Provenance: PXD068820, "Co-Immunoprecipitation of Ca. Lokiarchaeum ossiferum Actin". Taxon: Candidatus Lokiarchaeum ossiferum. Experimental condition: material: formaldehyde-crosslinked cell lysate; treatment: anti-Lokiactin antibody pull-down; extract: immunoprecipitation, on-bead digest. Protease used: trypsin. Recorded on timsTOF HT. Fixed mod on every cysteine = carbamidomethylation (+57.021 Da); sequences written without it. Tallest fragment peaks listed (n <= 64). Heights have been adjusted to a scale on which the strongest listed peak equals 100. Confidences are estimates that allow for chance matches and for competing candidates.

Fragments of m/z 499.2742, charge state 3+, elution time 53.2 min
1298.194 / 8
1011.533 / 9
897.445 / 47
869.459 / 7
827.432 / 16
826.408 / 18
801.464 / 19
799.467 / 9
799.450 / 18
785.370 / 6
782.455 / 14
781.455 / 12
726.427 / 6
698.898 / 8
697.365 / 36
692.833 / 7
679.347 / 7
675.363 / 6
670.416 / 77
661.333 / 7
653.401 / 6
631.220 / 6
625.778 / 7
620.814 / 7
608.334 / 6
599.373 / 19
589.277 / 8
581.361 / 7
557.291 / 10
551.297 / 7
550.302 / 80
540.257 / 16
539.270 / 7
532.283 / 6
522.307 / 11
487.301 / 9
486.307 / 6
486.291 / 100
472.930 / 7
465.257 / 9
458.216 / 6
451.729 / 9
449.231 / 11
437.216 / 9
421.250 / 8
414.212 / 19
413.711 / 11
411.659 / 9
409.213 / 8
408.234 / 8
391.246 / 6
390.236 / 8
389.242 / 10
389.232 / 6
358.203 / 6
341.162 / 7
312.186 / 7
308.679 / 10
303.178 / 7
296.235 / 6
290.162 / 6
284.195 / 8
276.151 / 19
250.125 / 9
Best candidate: EHGLLFEALPLEK (98%)
Modifications: none
Calculated mass: 1494.8082 Da
Cleavages seen: 9 of 12
Taxon: Candidatus Lokiarchaeum
Residues the ladder does not order: E1-L4
What each peak is: 276.151: y(2)+; 284.195: int GLL; 389.242: y(3)+; 413.711: b(7)++; 437.216: b(4)+; 449.231: b(8)++; 465.257: y(8)-NH3++; 486.291: y(4)+; 522.307: a(5)+; 532.283: b(5)-H2O+; 550.302: b(5)+; 581.361: y(5)-H2O+; 599.373: y(5)+; 670.416: y(6)+; 675.363: b(12)++; 679.347: b(6)-H2O+; 697.365: b(6)+; 781.455: y(7)-H2O+; 799.450: y(7)+; 826.408: b(7)+; 897.445: b(8)+